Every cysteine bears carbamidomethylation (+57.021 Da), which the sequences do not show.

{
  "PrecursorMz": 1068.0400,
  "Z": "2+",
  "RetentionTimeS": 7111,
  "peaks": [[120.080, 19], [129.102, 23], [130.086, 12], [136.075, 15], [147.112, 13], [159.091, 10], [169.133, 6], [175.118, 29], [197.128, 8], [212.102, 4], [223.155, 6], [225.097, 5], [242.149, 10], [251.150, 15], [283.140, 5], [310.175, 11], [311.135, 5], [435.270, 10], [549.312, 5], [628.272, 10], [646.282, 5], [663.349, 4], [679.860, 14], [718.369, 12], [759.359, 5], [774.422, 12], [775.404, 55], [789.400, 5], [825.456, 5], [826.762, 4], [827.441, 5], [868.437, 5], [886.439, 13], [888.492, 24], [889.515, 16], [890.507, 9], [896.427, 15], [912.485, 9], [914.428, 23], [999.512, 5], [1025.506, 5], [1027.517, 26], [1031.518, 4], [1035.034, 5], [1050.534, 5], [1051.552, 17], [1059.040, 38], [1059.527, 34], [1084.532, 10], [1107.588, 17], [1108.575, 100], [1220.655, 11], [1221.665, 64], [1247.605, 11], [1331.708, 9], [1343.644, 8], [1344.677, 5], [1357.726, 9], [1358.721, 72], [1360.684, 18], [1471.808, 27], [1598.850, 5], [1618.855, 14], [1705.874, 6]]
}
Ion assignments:
mz,ion
120.080,F immonium
136.075,Y immonium
175.118,y1
212.102,int PN
223.155,int LH-CO
251.150,int LH
311.135,b3-H2O
435.270,y3
646.282,b6-H2O
679.860,y11++
759.359,b7-H2O
775.404,y6
886.439,a8
888.492,y7
896.427,b8-H2O
914.428,b8
1027.517,b9
1051.552,y8
1059.040,precursor-H2O++
1059.527,precursor-NH3++
1084.532,b10
1108.575,y9
1221.665,y10
1247.605,b11
1343.644,b12-NH3
1358.721,y11
1360.684,b12
1471.808,y12
1618.855,y13
1705.874,y14
Potential peptides:
- EAQTSFLHLGYLPNQ[+0.9840]LFR: low
- EAQTSFLHLGYLPN[+0.9840]QLFR: very low
From protein: ATP-dependent RNA helicase DDX1 (DDX1, Q92499); Position in protein: 721-738; Measured neutral mass: 2134.065 Da

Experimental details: The biological material was derived from Homo sapiens. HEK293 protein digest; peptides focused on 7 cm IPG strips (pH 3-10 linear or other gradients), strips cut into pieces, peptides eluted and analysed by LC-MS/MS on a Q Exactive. Sample details: run type: fraction series; strain: HEK293; material: cells; dose: 1 mg peptide; fraction: 04. Protease for the digest: trypsin. The data were collected using HCD fragmentation.